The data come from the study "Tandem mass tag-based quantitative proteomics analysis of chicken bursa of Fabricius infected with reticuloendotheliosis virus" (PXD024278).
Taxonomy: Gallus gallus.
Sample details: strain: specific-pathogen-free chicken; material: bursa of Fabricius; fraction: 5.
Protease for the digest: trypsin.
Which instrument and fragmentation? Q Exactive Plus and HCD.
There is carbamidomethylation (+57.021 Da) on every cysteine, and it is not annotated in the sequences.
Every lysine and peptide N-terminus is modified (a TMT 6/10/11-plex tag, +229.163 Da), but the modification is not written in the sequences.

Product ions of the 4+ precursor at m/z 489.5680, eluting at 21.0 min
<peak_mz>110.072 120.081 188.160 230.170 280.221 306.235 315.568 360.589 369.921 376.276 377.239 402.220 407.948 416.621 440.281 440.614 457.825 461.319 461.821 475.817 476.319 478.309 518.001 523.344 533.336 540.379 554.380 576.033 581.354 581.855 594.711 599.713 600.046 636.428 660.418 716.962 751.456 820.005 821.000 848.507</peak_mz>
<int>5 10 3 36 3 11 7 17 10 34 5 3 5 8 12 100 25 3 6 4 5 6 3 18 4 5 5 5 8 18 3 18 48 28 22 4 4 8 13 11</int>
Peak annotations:
120.081	immonium F
230.170	whole tag
315.568	b(2)^3+
369.921	b(3)^3+
376.276	y(1)
440.614	b(5)^3+
478.309	b(6)^3+
523.344	y(2)
554.380	b(3)^2+
636.428	y(3)
660.418	b(5)^2+
716.962	b(6)^2+
751.456	y(4)
848.507	y(5)
Top candidate: KKYPDLFK (very strong)
Mods: only the fixed ones
Error: +0.1 ppm
Backbone bonds with an ion: 6 of 7
Protein: Cysteine rich with EGF like domains 2 (CRELD2, A0A8V0Y1R9)
Protein positions: 165-172
Species: Gallus gallus
Neutral mass: 1954.243 Da
Residues the ladder does not order: K1-K2